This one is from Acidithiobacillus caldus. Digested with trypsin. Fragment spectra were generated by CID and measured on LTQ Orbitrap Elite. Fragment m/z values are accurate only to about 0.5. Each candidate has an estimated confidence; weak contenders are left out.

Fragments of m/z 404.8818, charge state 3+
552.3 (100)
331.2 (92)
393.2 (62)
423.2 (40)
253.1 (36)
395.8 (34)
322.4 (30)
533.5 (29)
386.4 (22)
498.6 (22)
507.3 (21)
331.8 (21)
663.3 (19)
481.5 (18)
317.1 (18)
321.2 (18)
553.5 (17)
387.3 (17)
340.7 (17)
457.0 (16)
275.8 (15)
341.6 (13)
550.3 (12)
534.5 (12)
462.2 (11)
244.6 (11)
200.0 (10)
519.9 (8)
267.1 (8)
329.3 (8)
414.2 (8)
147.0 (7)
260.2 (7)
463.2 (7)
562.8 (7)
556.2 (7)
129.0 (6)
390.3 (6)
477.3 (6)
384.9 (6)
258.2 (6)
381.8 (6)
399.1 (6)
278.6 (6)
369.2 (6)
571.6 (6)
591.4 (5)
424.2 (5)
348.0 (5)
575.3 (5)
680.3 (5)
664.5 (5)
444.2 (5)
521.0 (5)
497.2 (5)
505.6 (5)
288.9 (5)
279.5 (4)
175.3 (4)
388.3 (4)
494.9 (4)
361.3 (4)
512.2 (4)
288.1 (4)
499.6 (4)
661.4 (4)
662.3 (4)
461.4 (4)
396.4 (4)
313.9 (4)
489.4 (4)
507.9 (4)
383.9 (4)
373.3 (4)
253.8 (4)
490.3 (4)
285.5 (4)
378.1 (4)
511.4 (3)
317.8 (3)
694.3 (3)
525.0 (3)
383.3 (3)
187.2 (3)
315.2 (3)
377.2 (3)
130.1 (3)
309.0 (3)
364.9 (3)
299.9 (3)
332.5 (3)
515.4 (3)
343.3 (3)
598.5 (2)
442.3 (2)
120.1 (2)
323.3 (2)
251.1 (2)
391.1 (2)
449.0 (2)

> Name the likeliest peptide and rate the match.
AKADFQEYLK, almost certain, 99%

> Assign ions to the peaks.
120.1  imm F
200.0  b2
253.1  b3-H2O
260.2  y2
267.1  b5(2+)
322.4  b6-H2O(2+)
331.2  b6(2+)
340.7  y5(2+)
386.4  b4
395.8  b7(2+)
423.2  y3
424.2  y3+i
507.3  y8(2+)
533.5  b5
534.5  b5+i
552.3  y4
553.5  y4+i
661.4  b6

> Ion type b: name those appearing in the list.
b2, b4, b5, b6 and b7.

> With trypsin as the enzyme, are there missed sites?
Yes, 1: after K2.

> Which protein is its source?
Heterodisulfide reductase subunit B (BAE27_00995, A0A1E7YR02), residues 414 to 423 (other genes whose proteins hold it: 1).